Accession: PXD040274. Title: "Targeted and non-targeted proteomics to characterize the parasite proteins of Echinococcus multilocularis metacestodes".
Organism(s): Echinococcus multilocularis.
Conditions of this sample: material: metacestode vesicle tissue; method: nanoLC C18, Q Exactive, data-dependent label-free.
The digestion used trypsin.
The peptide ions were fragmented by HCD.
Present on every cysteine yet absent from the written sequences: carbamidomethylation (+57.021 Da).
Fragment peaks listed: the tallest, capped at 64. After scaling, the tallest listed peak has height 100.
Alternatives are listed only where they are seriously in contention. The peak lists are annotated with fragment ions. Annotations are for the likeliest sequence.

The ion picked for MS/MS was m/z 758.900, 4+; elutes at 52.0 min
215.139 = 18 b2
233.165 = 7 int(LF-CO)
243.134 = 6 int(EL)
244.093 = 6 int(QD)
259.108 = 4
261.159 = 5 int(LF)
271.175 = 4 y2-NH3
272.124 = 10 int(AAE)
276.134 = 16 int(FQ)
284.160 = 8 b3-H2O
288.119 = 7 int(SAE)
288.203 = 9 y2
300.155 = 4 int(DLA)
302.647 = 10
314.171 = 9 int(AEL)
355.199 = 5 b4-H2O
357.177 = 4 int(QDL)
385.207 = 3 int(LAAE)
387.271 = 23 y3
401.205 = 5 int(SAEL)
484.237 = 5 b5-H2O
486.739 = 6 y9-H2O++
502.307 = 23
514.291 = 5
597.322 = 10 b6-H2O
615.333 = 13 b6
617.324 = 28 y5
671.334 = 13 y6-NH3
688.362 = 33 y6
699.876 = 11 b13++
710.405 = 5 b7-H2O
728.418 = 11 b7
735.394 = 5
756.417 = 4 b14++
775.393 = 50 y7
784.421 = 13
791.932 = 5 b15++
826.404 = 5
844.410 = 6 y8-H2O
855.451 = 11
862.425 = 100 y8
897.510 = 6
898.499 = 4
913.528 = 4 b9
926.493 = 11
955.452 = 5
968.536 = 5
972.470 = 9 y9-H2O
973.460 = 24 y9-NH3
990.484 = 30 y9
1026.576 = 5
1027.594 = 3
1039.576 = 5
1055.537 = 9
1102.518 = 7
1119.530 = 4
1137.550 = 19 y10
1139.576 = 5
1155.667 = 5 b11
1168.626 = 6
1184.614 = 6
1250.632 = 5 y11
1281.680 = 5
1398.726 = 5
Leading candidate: LTSAELLGKLEQDLAAELFQSSADDVLR
Estimated confidence: 0.99
PTMs: none
Chemical formula: C132H218N34O47
Calculated mass: 3031.5714 Da
Explained intensity: 77%
Backbone bonds with an ion: 17 of 27
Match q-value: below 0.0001
Protein match: Endophilin B2 (EmuJ_000060900, A0A087VXH4)